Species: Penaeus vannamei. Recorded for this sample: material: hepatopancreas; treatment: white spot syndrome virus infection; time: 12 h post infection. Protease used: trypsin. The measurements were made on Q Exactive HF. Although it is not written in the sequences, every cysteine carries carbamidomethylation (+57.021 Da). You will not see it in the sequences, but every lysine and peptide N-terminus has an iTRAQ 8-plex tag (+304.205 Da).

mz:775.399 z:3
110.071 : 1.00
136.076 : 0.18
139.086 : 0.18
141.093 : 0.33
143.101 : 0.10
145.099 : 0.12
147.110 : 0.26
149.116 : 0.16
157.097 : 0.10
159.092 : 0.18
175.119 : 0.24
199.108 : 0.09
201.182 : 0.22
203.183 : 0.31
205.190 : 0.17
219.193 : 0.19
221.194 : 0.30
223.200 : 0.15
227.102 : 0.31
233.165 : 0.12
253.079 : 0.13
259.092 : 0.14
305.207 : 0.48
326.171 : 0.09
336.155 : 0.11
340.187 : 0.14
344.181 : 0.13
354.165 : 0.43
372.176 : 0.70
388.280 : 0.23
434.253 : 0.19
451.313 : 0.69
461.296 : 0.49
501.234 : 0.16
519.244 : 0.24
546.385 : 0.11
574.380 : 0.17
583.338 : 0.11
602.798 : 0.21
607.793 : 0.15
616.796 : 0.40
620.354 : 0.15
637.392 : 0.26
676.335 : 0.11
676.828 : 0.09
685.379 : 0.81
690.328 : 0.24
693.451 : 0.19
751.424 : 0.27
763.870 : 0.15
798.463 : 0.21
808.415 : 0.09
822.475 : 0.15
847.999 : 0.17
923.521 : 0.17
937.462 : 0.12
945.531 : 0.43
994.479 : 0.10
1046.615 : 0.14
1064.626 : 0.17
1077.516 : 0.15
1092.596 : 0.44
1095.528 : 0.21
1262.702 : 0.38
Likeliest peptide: ESVMGEGTHFFIPWVQR - high, 99%
Modifications: only the fixed ones | Explained intensity: 34% | Cleavages seen: 11 of 16 | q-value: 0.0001 | Neutral mass: 2323.175 Da
Peak assignments:
mz,ion
110.071,imm(H)
159.092,imm(W)
175.119,y1
434.253,b1
607.793,b9-H2O++
616.796,b9++
620.354,b3
685.379,y5
690.328,b10++
763.870,b11++
798.463,y6
808.415,b5
937.462,b6
945.531,y7
994.479,b7
1077.516,b8-H2O
1092.596,y8
1095.528,b8